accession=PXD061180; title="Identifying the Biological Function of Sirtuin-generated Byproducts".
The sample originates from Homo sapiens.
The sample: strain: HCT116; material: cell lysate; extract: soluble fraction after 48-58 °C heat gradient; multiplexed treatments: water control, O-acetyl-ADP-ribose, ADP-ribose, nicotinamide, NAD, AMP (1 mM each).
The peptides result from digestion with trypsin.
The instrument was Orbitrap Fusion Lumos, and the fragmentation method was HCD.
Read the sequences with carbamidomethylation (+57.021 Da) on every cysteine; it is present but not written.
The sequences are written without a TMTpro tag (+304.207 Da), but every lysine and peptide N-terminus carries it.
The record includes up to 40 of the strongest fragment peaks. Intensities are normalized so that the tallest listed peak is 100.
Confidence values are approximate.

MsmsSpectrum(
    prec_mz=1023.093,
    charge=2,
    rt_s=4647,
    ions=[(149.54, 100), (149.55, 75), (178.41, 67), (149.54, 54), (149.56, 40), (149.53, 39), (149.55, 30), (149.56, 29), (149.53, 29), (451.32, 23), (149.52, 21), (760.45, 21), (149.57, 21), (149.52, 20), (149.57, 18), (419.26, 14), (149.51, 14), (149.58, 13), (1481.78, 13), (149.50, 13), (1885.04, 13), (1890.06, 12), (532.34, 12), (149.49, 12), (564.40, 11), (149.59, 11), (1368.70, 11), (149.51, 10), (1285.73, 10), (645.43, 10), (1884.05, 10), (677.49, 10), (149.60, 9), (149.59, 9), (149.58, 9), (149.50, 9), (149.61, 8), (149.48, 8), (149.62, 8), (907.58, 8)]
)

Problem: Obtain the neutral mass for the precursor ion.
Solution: 2044.171 Da = 2 × (m/z − 1.00728).

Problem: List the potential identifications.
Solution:
1. NLLDTYNTELLK - 99%

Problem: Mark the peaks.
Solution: 451.32 -> y1, 760.45 -> b4, 419.26 -> b1, 1481.78 -> b10, 532.34 -> b2, 564.40 -> y2, 1368.70 -> b9, 1285.73 -> y8, 645.43 -> b3, 677.49 -> y3, 907.58 -> y5

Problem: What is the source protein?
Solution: Histone-lysine N-methyltransferase 2A (KMT2A, Q03164), residues 2819 to 2830.

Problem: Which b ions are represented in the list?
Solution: b1, b2, b3, b4, b9 and b10.

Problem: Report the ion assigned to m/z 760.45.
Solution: m/z: 760.45 | Ion: b4 | Description: the first 4 residues (NLLD), charge 1+

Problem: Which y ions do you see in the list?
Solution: y1, y2, y3, y5 and y8.